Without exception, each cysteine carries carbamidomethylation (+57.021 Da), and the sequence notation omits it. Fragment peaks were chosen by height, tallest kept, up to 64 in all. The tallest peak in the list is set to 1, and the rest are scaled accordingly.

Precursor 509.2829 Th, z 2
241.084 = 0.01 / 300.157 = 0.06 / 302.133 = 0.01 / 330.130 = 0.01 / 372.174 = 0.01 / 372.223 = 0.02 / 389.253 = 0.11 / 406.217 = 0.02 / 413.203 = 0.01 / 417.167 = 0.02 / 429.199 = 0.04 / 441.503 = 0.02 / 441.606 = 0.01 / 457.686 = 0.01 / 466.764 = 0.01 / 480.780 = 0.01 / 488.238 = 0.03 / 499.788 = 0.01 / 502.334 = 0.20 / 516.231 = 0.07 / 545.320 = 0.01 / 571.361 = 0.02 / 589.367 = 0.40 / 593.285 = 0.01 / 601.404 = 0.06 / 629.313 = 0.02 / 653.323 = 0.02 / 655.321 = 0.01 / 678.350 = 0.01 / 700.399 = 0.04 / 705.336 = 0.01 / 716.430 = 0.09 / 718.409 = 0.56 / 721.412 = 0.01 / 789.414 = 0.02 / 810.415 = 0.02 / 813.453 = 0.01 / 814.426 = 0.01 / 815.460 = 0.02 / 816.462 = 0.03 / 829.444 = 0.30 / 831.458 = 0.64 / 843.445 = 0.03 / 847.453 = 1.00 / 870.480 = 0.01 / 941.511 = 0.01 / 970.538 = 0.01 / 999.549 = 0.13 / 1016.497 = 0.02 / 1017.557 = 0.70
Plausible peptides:
1. GIEESLK(+86.04)R	90%
PTMs: hydroxyisobutyrylation on K7
Elemental formula: C43H76N12O16
Calculated monoisotopic mass: 1016.5502 Da
Bonds covered: 6 of 7
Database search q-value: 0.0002
From protein: Hydroxyacyl-coenzyme A dehydrogenase, mitochondrial (Hadh, Q61425)
Location: 69-76
Annotated peaks:
300.157  b3
372.174  internal-IEE
372.223  y2-NH3
389.253  y2
429.199  b4
488.238  a5
502.334  y3
516.231  b5
571.361  y4-H2O
589.367  y4
629.313  b6
700.399  y5-H2O
718.409  y5
829.444  y6-H2O
843.445  b7
847.453  y6
1017.557  precursor

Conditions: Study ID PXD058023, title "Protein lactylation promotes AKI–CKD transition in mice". Sample: Mus musculus. Sample details: material: kidney. enzyme=trypsin. Instrument of acquisition: timsTOF Pro. Fragment m/z values are singly charged equivalents where a charge could be assigned, and as recorded otherwise.